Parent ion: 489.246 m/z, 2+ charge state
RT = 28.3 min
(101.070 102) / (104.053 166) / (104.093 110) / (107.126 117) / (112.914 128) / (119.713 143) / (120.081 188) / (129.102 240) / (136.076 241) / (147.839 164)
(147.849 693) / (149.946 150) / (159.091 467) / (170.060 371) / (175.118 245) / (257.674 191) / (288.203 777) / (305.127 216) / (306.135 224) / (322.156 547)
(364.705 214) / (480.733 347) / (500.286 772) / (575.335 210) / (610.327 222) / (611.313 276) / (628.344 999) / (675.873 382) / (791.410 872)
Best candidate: WYQPDLR 99%
Mods: none | Elemental formula: C46H64N12O12 | Monoisotopic mass: 976.4767 Da | Explained intensity: 60% | Protein match: GDP-mannose-dependent alpha-(1-2)-phosphatidylinositol mannosyltransferase (pimA1, A0A0D8FYY7) | Species: Ferrimicrobium acidiphilum
Ion assignments: 101.07 [imm Q], 136.08 [imm Y], 159.09 [imm W], 175.12 [y1], 288.20 [y2], 322.16 [a2], 480.73 [parent-NH3++], 500.29 [y4], 610.33 [y5-H2O], 611.31 [y5-NH3], 628.34 [y5], 791.41 [y6]

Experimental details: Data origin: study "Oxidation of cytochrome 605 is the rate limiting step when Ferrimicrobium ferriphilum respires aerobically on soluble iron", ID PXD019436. Material from Ferrimicrobium acidiphilum DSM 19497 was analysed. Conditions of this sample: strain: DSM 19497; material: cells. The peptides result from digestion with trypsin. MS instrument: Orbitrap Fusion | fragmentation: HCD.